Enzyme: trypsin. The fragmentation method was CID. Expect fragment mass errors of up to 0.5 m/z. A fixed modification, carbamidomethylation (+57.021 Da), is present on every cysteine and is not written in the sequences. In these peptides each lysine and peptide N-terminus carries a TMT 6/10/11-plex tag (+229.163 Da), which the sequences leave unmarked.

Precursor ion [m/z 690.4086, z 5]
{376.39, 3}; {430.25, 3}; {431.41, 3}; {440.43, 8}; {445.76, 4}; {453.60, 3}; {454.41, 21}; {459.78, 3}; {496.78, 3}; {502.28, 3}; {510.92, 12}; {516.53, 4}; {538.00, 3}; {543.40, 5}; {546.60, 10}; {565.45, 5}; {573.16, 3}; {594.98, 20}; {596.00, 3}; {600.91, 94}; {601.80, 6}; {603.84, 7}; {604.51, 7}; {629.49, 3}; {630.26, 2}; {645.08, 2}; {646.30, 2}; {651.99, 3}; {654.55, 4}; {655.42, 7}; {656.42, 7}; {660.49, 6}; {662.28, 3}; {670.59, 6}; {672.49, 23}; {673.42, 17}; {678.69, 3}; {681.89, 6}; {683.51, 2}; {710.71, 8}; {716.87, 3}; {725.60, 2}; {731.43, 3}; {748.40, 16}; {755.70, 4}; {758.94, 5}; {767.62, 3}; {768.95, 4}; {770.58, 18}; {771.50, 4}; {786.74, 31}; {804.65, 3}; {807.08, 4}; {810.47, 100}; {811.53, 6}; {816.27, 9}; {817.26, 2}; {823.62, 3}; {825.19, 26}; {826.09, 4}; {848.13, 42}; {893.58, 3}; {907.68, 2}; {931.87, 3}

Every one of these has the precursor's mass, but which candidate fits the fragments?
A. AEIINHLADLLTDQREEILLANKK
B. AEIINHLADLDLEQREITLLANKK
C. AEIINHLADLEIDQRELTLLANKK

Select A (AEIINHLADLLTDQREEILLANKK). The counts of b and y ions that match are 31 for A, 26 for B and 26 for C.

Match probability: 99%
Annotation: 376.39 y(1); 748.40 y(15)+++; 786.74 y(16)+++; 810.47 y(17)+++; 848.13 y(18)+++; 430.25 b(2); 543.40 b(3); 770.58 b(5); 454.41 b(6)++; 510.92 b(7)++; 546.60 b(8)++; 825.19 b(13)++; 771.50 b(5) 13C